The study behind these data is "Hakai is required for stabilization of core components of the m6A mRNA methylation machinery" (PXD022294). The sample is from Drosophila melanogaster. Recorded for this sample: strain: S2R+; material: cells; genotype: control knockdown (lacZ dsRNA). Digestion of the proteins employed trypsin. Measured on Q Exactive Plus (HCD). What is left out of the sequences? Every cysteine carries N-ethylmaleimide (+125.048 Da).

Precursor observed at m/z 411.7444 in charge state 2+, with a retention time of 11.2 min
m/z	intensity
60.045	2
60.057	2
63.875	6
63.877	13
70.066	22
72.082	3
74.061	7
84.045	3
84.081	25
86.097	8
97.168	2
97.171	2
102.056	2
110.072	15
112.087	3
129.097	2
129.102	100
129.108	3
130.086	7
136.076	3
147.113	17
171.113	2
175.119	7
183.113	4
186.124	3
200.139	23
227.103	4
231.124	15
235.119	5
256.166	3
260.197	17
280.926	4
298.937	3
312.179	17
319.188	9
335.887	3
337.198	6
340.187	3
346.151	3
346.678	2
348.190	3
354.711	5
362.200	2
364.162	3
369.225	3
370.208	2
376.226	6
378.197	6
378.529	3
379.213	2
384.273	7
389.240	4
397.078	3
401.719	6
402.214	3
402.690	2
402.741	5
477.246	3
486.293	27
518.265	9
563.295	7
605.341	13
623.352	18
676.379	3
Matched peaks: y1 +K at 147.113, y2 +L at 260.197, y3 +E at 389.240, y4 +P at 486.293, y5 +H at 623.352, y5^2+ at 312.179, y6^2+ +K at 376.226, b2 +AK at 200.139, b3 +H at 337.198, b5 +PE at 563.295, b6 +L at 676.379, y1-H2O at 129.102, y1-NH3 at 130.086, y5-H2O at 605.341, b2-NH3 at 183.113, b3-H2O at 319.188, precursor-H2O^2+ at 402.741, internal PE at 227.103, internal HP at 235.119, internal PEL at 340.187, internal HPE-H2O at 346.151, internal HPE at 364.162, internal HPEL at 477.246, P immonium at 70.066, E-H2O immonium at 84.045, K-NH3 immonium at 84.081, L/I immonium at 86.097, E immonium at 102.056, H immonium at 110.072
Best match: AKHPELK - confident, 99%
Chemical formula: C37H63N11O10
Theoretical neutral mass: 821.4759 Da
Mass error: -2.1 ppm
Backbone bonds with an ion: 6 of 6
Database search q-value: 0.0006
Observed mass: 821.474 Da